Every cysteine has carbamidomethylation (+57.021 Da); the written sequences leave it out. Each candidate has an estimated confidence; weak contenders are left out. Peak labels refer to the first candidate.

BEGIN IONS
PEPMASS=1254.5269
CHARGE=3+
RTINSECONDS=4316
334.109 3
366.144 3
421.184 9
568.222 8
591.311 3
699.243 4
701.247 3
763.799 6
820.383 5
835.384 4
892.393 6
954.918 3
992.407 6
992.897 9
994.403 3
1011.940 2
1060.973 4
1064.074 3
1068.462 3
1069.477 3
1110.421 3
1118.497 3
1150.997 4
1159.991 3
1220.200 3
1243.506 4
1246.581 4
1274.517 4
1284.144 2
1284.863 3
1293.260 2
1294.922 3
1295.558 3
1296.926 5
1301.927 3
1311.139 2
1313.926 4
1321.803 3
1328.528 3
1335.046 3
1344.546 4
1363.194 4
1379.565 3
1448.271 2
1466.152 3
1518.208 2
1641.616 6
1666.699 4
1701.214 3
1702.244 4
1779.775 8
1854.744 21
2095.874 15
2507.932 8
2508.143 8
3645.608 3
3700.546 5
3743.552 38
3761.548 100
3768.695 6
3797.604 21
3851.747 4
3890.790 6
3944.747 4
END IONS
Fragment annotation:
421.184 → y3
568.222 → y4
591.311 → b6
763.799 → y14 2+
820.383 → b8
835.384 → y7
892.393 → y8
1068.462 → b10
1641.616 → y15
1666.699 → b15
1779.775 → b16
1854.744 → y18
2095.874 → y20
3761.548 → parent
Top candidate: VYGSAIDNTM(ox)FCAGYLQGGVDSCQGDSGGPLM(ox)CNK 0.90
Intensity explained: 45%; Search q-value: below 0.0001; Measured neutral mass: 3760.559 Da; Order not shown by the fragments: V1-I6, D7-N8, T9-M10, F11-Y15, G18-V20, S22-S27, G29-L31, C33-K35

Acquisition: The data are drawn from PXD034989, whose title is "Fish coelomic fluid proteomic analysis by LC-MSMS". The peptides come from proteins digested with trypsin. Mass spectrometer used: timsTOF Pro.